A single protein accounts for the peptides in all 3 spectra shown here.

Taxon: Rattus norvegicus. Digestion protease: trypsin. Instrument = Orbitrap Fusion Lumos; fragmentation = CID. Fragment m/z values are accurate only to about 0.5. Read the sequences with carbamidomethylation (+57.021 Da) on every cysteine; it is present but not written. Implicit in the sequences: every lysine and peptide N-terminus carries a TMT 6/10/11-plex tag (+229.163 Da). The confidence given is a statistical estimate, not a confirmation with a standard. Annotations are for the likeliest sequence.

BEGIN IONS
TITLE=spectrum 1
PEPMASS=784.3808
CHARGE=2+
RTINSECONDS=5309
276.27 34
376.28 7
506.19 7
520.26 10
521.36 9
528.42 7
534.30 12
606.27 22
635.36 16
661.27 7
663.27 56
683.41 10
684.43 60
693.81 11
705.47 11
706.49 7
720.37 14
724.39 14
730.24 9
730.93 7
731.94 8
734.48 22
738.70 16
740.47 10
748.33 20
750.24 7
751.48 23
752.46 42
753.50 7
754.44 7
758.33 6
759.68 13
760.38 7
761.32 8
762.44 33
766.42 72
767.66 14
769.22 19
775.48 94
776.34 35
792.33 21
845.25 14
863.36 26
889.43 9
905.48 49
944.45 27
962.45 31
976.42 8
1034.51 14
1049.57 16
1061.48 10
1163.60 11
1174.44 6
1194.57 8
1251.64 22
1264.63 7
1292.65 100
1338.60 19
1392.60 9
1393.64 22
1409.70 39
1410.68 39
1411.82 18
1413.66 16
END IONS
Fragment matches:
276.27 y2 +TR
606.27 y5 +SNE
705.47 y6 +V
792.33 y7 +S
905.48 y8 +I
1034.51 y9 +E
1194.57 y10 +C
1251.64 y11 +G
534.30 b3 +SGC
663.27 b4 +E
863.36 b6 +IS
962.45 b7 +V
1049.57 b8 +S
1163.60 b9 +N
1292.65 b10 +E
1393.64 b11 +T
758.33 b5-H2O
944.45 b7-H2O
506.19 a3
635.36 a4
748.33 a5
1264.63 a10
775.48 precursor-H2O++
Call: SGCEISVSNETR [very high, 99%]

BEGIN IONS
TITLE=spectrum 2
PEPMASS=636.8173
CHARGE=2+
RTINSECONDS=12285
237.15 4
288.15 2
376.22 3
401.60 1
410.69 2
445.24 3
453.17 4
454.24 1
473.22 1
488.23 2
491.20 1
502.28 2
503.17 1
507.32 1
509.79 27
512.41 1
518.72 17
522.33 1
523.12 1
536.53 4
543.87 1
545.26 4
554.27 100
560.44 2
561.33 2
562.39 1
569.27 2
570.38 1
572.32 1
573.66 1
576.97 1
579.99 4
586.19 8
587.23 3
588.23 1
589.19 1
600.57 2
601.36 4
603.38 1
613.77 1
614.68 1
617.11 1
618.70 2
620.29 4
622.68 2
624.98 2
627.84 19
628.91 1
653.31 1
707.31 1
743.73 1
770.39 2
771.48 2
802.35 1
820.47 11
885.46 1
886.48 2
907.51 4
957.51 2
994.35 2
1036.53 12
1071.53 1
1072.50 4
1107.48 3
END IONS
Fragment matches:
237.15 y2 +AF
453.17 y4 +SE
620.29 b3 +NFE
820.47 b5 +SL
907.51 b6 +S
1036.53 b7 +E
1107.48 b8 +A
627.84 precursor-H2O++
454.24 y4 13C
Call: NFESLSEAF [very high, 99%]

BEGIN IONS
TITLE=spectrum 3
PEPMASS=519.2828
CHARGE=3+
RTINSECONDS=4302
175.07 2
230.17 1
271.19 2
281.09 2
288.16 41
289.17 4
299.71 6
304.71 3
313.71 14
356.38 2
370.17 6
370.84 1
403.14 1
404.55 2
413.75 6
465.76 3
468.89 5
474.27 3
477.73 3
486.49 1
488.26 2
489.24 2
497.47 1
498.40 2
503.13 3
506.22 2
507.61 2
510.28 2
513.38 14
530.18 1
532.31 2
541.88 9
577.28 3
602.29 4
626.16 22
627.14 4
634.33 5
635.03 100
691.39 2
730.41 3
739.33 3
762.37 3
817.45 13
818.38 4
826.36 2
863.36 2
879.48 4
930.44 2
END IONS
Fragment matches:
288.16 y2 +LR
474.27 y4 +AD
602.29 y5 +Q
730.41 y6 +Q
817.45 y7 +S
930.44 y8 +L
465.76 y8++
489.24 b3 +TAS
313.71 b4++ +H
739.33 b5 +L
370.17 b5++
413.75 b6++ +S
477.73 b7++ +Q
541.88 b8++ +Q
577.28 b9++ +A
635.03 b10++ +D
271.19 y2-NH3
626.16 b4 or b10-H2O++
513.38 precursor-H2O+++
818.38 y7 13C
Call: TASHLSQQADLR [very high, 99%]

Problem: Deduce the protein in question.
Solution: Dolichyl-diphosphooligosaccharide--protein glycosyltransferase subunit 2 (Rpn2, P25235).

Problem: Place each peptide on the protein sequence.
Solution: SGCEISVSNETR (98-109), TASHLSQQADLR (167-178), NFESLSEAF (245-253).

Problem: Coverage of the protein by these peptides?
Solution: Residue count: 33 covered of 631 total (5%).